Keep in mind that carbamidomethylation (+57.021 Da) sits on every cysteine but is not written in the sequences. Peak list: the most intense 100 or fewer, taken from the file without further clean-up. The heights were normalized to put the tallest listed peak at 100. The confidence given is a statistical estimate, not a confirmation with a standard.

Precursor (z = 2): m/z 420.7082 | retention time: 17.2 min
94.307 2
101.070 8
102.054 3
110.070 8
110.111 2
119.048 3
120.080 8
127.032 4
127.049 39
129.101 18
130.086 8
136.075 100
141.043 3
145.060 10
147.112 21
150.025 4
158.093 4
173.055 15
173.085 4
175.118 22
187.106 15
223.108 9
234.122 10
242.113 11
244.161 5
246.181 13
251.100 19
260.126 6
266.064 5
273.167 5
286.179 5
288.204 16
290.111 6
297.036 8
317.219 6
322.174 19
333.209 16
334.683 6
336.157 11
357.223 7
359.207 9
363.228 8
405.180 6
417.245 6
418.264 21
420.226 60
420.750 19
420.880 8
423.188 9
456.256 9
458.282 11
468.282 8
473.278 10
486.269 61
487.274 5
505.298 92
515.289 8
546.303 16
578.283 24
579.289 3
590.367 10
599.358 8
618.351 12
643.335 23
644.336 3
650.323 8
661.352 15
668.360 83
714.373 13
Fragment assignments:
m/z 147.112: y1 +K
m/z 246.181: y2 +V
m/z 317.219: y3 +A
m/z 418.264: y4 +T
m/z 505.298: y5 +S
m/z 668.360: y6 +Y
m/z 334.683: y6++
m/z 173.055: b2 +GD
m/z 129.101: y1-H2O
m/z 130.086: y1-NH3
m/z 145.060: a2
m/z 423.188: internal-YSTA
m/z 136.075: Y immonium
Leading candidate: GDYSTAVK 99%
Mods: none
Formula: C36H57N9O14
Calculated mass: 839.4025 Da
Intensity explained: 38%
Cleavages seen: 6 of 7
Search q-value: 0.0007
Protein: Stress-induced-phosphoprotein 1 (Stip1, Q9VPN5)
Residues whose order the peaks leave open: G1-D2

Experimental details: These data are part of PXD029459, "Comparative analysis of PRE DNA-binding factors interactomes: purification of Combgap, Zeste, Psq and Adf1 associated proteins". Sample: Drosophila melanogaster. Recorded for this sample: strain: S2 cells; material: nuclear extract; extract: immunoprecipitation eluate. The peptides come from proteins digested with trypsin. Mass spectrometer used: Orbitrap Fusion Lumos.